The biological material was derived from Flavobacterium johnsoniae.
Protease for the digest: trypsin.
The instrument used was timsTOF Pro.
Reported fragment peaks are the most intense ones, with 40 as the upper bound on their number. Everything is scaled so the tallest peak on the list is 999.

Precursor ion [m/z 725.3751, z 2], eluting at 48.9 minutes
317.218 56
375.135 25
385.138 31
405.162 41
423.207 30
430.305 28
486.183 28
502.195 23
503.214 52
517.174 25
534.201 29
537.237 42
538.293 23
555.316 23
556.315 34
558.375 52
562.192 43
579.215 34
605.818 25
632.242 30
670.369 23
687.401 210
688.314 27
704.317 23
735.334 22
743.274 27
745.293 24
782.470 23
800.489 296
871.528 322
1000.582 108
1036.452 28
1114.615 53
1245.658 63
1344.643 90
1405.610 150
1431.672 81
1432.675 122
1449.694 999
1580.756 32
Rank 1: FGMNEALEQLGIK [99%]
Chemical formula: C64H104N16O20S | Share of listed intensity explained: 38% | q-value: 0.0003 | Taxon: Flavobacterium johnsoniae
Fragment assignments: {"317.22": "y3 +GIK", "430.31": "y4 +L", "687.40": "y6 +EQ", "800.49": "y7 +L", "871.53": "y8 +A", "1000.58": "y9 +E", "1114.62": "y10 +N", "1245.66": "y11 +M", "670.37": "y6-NH3", "782.47": "y7-H2O", "562.19": "b5-NH3", "632.24": "b6-H2O", "375.14": "internal MNE"}